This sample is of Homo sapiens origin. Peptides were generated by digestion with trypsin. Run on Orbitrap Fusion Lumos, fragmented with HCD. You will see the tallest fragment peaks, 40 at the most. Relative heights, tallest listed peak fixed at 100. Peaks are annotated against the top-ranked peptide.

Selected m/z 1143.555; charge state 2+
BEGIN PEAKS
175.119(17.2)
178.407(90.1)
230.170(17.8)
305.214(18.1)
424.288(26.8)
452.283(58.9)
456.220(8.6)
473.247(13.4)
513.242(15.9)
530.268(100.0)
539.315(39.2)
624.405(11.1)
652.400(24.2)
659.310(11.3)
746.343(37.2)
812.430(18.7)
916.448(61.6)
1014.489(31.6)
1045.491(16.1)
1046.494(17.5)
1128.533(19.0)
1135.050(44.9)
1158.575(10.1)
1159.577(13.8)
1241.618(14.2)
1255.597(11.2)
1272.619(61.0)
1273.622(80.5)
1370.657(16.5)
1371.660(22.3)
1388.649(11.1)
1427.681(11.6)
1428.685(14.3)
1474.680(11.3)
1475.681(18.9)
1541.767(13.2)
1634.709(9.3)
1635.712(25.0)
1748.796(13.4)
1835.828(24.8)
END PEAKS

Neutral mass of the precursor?
2285.095 Da, where the mass equals 2 times (m/z − 1.00728).

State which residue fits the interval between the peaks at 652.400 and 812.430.
It works out to 160.030, which fits cysteine (C) with carbamidomethylation (residue mass 160.031).

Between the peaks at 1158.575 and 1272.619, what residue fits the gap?
Between the peaks lies a gap of 114.044, matching asparagine (N), for which the residue mass is 114.043.

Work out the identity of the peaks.
175.119 -> y1 +R | 473.247 -> y4 +PSN | 530.268 -> y5 +G | 659.310 -> y6 +E | 746.343 -> y7 +S | 916.448 -> y9 +GI | 1045.491 -> y10 +E | 1158.575 -> y11 +L | 1272.619 -> y12 +N | 1474.680 -> y14 +SD | 1634.709 -> y15 +C(cam) | 452.283 -> b1 +(tmtpro)-F | 539.315 -> b2 +S | 652.400 -> b3 +L | 812.430 -> b4 +C(cam) | 1014.489 -> b6 +SD | 1128.533 -> b7 +N | 1241.618 -> b8 +L | 1370.657 -> b9 +E | 1427.681 -> b10 +G | 456.220 -> y4-NH3 | 513.242 -> y5-NH3 | 1255.597 -> y12-NH3 | 424.288 -> a1 | 624.405 -> a3 | 1135.050 -> precursor-NH3^2 | 305.214 -> tag ion | 1046.494 -> y10 M+1 | 1159.577 -> y11 M+1 | 1273.622 -> y12 M+1 | 1371.660 -> b9 M+1 | 1428.685 -> b10 M+1 | 1475.681 -> y14 M+1

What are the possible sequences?
(tmtpro)-FSLC(cam)SDNLEGISEGPSNR
P(correct): 99%

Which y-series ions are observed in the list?
y1, y4, y5, y6, y7, y9, y10, y11, y12, y14 and y15.

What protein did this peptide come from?
GTPase-activating protein and VPS9 domain-containing protein 1 (GAPVD1, Q14C86), residues 565 to 582.

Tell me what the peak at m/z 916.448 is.
Peak at m/z 916.448, assigned y9: the last 9 residues (GISEGPSNR), charge 1+.